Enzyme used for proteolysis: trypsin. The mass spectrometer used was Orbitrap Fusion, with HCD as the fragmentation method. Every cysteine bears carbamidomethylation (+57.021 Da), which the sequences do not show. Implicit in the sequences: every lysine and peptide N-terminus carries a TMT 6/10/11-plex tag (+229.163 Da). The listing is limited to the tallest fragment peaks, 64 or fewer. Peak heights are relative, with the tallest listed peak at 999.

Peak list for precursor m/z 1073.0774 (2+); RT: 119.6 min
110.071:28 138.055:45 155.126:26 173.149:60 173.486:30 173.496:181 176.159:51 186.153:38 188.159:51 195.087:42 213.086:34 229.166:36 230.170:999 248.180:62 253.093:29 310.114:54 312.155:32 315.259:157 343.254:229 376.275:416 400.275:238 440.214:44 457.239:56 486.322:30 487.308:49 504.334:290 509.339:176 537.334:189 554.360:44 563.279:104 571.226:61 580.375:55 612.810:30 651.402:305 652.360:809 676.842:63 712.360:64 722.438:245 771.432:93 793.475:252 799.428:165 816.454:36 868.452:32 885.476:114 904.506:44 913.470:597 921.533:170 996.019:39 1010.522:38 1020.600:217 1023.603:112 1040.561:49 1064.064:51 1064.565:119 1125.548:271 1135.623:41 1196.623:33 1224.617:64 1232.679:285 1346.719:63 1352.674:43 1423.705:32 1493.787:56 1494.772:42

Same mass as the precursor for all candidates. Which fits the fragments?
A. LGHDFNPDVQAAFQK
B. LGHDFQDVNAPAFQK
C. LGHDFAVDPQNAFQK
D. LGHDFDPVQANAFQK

The peptide is LGHDFNPDVQAAFQK (A). Matched fragment ions of the b and y series: 26 for A, 14 for B, 14 for C and 14 for D.

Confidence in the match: very strong
Fragment assignments: whole tag (230.170), b4 (652.360), b6 (913.470), y1 (376.275), y3 (651.402), y2 (504.334), y9 (1232.679), b8 (1125.548), y5 (793.475), y4 (722.438), b2 (400.275), b1 (343.254), y7 (1020.600), b3 (537.334), a3 (509.339), y6 (921.533), b5 (799.428), a1 (315.259), precursor-NH3²⁺ (1064.565), a6 (885.476), b8²⁺ (563.279), a5 (771.432), b11²⁺ (712.360), b9 (1224.617), y10 (1346.719), b10²⁺ (676.842), y11 (1493.787), internal GHD (310.114), precursor-H2O²⁺ (1064.064), y2-NH3 (487.308), internal PDVQ (440.214), y6-NH3 (904.506), b10 (1352.674), internal GH (195.087), y8 (1135.623), b7 (1010.522), internal PD (213.086), a9 (1196.623), internal PDV (312.155), b11 (1423.705), y2-H2O (486.322), b9²⁺ (612.810), internal HD (253.093), imm(H) (110.071)